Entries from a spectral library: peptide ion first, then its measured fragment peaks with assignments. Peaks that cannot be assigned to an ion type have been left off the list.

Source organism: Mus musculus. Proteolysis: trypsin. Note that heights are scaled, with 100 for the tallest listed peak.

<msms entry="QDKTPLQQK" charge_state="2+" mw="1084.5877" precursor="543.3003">
<peak_mz>101.07 129.10 130.09 147.11 226.08 227.07 244.09 257.16 258.14 275.17 339.20 354.18 355.16 385.22 386.20 403.23 421.76 455.23 456.21 467.26 473.23 516.31 534.30 534.79 596.34 613.37 665.36 666.35 696.40 714.41 793.42 794.41 842.51 957.54</peak_mz>
<intensity>22 94 17 32 23 7 7 17 27 16 16 12 8 18 22 13 6 7 34 9 8 8 82 45 13 100 8 9 7 35 11 5 17 6</intensity>
<ion>"a1" "y1-H2O" "y1-NH3" "y1" "b2-H2O" "b2-NH3" "b2" "y2-H2O" "y2-NH3" "y2" "internal-PLQ" "b3-H2O" "b3-NH3" "y3-H2O" "y3-NH3" "y3" "y7^2" "b4-H2O" "b4-NH3" "internal-PLQQ" "b4" "y4" "p-H2O^2" "p-NH3^2" "y5-NH3" "y5" "b6-H2O" "b6-NH3" "y6-H2O" "y6" "b7-H2O" "b7-NH3" "y7" "y8"</ion>
</msms>
Confidence: firm, 99%

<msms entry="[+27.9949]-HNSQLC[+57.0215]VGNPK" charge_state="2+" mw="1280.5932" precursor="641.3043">
<peak_mz>101.07 110.07 129.10 130.09 138.07 147.11 166.06 226.15 244.17 252.11 262.09 280.10 339.14 341.18 349.12 358.21 367.13 398.20 415.23 431.17 477.18 478.17 495.19 514.30 580.28 590.27 608.28 632.30 674.33 768.30 787.41 867.37 898.44 915.48 924.40 1002.50 1010.45 1020.43 1038.44 1099.52 1116.55</peak_mz>
<intensity>8 73 42 9 10 25 64 24 100 20 12 51 9 14 16 11 21 13 34 8 21 8 25 18 7 8 21 56 36 12 34 8 9 13 8 37 7 13 8 9 22</intensity>
<ion>"imm. Q" "imm. H" "y1-H2O" "y1-NH3" "a1" "y1" "b1" "y2-H2O" "y2" "a2" "b2-H2O" "b2" "a3" "y3-NH3" "b3-H2O" "y3" "b3" "y4-NH3" "y4" "internal-C[+57.0215]VGN" "b4-H2O" "b4-NH3" "b4" "y5" "a5" "b5-H2O" "b5" "p-H2O^2" "y6" "b6" "y7" "b7" "y8-NH3" "y8" "b8" "y9" "a9" "b9-H2O" "b9" "y10-NH3" "y10"</ion>
</msms>
Confidence: good, 90%